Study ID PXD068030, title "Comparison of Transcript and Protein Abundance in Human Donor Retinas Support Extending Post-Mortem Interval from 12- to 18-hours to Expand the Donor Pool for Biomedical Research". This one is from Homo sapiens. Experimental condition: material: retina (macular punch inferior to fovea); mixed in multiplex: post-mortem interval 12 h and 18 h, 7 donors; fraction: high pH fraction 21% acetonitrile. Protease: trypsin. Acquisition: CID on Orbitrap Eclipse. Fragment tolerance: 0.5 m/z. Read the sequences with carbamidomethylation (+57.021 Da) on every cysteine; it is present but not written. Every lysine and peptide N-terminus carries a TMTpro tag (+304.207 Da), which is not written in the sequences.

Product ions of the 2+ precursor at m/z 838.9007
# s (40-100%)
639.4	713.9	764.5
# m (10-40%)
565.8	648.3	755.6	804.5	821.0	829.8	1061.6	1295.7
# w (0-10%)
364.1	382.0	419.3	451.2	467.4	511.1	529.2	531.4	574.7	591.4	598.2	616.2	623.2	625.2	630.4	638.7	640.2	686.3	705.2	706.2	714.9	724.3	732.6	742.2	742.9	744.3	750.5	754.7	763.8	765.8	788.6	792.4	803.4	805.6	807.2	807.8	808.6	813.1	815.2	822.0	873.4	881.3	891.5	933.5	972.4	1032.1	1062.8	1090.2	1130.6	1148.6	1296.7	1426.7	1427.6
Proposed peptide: NATNVEQSFMTM
P(correct): 99%
Mods: only the fixed ones; Elemental formula: C64[13C]7H114N16[15N]2O24S2; Monoisotopic mass: 1675.7870 Da; Explained intensity: 25%; Backbone bonds with an ion: 8 of 11; Protein's organism: Homo sapiens; Cleavage: one end was not made by the enzyme; Order not shown by the fragments: A2-T3, N4-V5, T11-M12
Ions assigned: 364.1 = y3-H2O, 419.3 = b1, 529.2 = y4, 591.4 = b3, 598.2 = y5-H2O, 616.2 = y5, 744.3 = y6, 804.5 = b5, 805.6 = b5 isotope, 829.8 = precursor-H2O^2+, 873.4 = y7, 933.5 = b6, 1061.6 = b7, 1130.6 = b8-H2O, 1148.6 = b8, 1295.7 = b9, 1296.7 = b9 isotope, 1426.7 = b10, 1427.6 = b10 isotope